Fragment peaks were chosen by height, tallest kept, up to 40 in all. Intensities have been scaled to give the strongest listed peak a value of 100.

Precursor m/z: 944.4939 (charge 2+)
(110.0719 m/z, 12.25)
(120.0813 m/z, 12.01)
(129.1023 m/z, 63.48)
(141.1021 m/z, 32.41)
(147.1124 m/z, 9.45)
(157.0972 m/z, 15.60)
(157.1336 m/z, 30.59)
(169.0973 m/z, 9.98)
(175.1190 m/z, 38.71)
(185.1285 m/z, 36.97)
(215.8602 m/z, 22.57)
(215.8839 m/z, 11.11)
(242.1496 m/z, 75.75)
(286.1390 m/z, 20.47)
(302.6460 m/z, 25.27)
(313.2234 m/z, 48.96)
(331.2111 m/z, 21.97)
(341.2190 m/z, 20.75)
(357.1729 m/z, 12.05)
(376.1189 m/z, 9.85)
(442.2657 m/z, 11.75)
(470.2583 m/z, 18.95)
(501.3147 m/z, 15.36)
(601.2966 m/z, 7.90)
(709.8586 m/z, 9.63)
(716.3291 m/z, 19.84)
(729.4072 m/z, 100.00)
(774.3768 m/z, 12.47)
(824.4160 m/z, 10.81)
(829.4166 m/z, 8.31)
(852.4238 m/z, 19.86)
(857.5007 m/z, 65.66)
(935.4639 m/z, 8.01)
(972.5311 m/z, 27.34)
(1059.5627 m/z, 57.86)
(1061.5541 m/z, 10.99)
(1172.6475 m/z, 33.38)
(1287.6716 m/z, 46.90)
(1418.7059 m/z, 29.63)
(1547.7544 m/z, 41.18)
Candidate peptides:
1. ALGVEMDLSDKPMGLGVR, probability 99%
Protein match: Glutaredoxin-dependent peroxiredoxin (LOC100844889, I1HY81)
Species: Brachypodium distachyon
Precursor neutral mass: 1886.973 Da
Stretches of unproven order: A1-L2, P12-M13, G14-L15, G16-V17
Matched peaks: internal-GV-CO (129.1023); internal-GV (157.0972); a2 (157.1336); y1 (175.1190); b2 (185.1285); b3 (242.1496); internal-GVE (286.1390); a4 (313.2234); y3 (331.2111); b4 (341.2190); internal-EMD (376.1189); a5 (442.2657); b5 (470.2583); y5 (501.3147); b6 (601.2966); y13(2+) (709.8586); b7 (716.3291); y7 (729.4072); y14(2+) (774.3768); b8 (829.4166); y16(2+) (852.4238); y8 (857.5007); y9 (972.5311); y10 (1059.5627); y11 (1172.6475); y12 (1287.6716); y13 (1418.7059); y14 (1547.7544)

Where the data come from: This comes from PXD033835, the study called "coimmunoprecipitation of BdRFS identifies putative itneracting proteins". The sample under study is from Brachypodium distachyon. Recorded for this sample: material: leaf; health: healthy; extract: co-immunoprecipitation eluate, in-gel trypsin digest. Protease for the digest: trypsin. Acquisition details: instrument Q Exactive HF, fragmentation HCD.